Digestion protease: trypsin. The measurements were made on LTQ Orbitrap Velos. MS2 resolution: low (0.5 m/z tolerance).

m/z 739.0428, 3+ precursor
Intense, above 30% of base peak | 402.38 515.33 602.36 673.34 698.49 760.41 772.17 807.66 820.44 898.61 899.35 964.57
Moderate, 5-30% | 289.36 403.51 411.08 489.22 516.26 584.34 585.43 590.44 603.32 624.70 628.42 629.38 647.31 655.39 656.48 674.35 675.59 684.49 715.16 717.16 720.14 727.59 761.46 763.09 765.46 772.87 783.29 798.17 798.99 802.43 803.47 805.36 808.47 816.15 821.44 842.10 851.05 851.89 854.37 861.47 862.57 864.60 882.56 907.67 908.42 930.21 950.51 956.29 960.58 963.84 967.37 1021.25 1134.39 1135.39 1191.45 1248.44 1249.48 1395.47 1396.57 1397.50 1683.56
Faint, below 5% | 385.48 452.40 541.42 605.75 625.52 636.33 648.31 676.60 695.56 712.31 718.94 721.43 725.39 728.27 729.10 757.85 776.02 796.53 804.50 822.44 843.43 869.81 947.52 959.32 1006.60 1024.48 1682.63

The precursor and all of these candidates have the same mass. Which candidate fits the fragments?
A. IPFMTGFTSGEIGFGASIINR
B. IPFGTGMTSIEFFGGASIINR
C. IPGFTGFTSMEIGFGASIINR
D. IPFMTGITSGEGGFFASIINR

Candidate D: IPFMTGITSGEGGFFASIINR. b and y ions with a match: 8 for A, 11 for B, 9 for C and 21 for D.

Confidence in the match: 0.99
Fragment matches: 289.36 = y2 | 402.38 = y3 | 403.51 = y3 isotope | 489.22 = b4 | 515.33 = y4 | 516.26 = y4 isotope | 541.42 = y10++ | 584.34 = y5-H2O | 590.44 = b5 | 602.36 = y5 | 603.32 = y5 isotope | 605.75 = y11++ | 624.70 = b13++ | 647.31 = b6 | 655.39 = y6-H2O | 673.34 = y6 | 674.35 = y6 isotope | 698.49 = b14++ | 728.27 = y14++ | 760.41 = b7 | 761.46 = b7 isotope | 763.09 = b15-H2O++ | 772.17 = b15++ | 802.43 = y7-H2O | 803.47 = y7-NH3 | 807.66 = b16++ | 820.44 = y7 | 821.44 = y7 isotope | 842.10 = b17-H2O++ | 843.43 = b8-H2O | 851.05 = b17++ | 861.47 = b8 | 862.57 = b8 isotope | 898.61 = b18-H2O++ | 907.67 = b18++ | 950.51 = y8-NH3 | 963.84 = b19++ | 1006.60 = y9-H2O | 1021.25 = b20++ | 1024.48 = y9 | 1191.45 = b12